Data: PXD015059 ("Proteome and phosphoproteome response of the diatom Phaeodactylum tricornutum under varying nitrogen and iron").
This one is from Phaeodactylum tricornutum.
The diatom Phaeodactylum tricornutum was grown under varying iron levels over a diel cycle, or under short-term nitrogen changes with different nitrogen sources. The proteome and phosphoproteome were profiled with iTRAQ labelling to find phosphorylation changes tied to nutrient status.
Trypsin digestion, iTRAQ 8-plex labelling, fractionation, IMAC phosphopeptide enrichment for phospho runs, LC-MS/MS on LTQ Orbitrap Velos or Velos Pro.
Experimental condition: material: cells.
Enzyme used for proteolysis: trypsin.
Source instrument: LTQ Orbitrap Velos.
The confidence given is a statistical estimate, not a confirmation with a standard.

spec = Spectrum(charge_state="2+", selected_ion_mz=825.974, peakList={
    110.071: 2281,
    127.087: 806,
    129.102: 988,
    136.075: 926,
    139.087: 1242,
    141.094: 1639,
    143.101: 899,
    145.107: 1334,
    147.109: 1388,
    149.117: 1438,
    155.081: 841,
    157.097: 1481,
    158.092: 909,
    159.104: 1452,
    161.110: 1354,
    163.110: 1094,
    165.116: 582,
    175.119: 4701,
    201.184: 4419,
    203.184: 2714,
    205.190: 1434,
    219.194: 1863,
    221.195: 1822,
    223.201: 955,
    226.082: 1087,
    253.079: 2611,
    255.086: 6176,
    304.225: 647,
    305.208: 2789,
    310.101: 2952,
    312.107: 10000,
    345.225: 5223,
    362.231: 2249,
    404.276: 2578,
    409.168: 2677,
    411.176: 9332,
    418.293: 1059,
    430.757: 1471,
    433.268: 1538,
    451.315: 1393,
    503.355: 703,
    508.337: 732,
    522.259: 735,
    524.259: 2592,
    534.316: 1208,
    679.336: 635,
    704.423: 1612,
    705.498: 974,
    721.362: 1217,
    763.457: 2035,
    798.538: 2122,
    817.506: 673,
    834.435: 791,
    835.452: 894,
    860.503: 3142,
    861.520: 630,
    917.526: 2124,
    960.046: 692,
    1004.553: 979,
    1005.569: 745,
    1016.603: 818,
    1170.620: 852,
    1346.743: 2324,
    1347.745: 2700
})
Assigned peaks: y1 +R = 175.119, y3 +IG = 345.225, y7 = 721.362, y8 +I = 834.435, y10 +GI = 1004.553, b1 +[iTRAQ8plex]-G = 362.231, b2 +A = 433.268, b3 +T = 534.316, b5 +LG = 704.423, b6 +I = 817.506, y1-NH3 = 158.092
Assignment: [iTRAQ8plex]-GATLGIIGFGDIGR
Chance of being right: 99%
Molecular formula: C67[13C]7H123N20[15N]O21; Calculated monoisotopic mass: 1649.9408 Da; Source protein: D-isomer specific 2-hydroxyacid dehydrogenase NAD-binding domain-containing protein (PHATRDRAFT_33833, B7FU00); Taxon: Phaeodactylum tricornutum; Neutral mass: 1649.933 Da; Residues whose order the peaks leave open: G8-D11, I12-G13